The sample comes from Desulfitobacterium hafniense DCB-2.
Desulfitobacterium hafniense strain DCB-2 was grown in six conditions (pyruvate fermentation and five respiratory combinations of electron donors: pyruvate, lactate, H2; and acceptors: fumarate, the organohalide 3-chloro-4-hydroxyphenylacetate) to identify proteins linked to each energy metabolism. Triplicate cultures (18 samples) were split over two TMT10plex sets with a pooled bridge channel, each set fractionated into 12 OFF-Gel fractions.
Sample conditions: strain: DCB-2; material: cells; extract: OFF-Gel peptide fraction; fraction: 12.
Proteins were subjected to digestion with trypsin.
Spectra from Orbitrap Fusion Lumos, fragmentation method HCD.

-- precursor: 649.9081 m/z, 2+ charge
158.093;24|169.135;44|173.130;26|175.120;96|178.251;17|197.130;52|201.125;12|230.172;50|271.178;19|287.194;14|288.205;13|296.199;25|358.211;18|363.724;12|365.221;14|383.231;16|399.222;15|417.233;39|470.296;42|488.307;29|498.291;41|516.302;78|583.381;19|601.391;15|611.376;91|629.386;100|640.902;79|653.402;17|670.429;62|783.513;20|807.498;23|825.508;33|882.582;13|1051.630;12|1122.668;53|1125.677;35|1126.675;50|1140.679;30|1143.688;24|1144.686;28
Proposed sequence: none found
Neutral mass: 1297.802 Da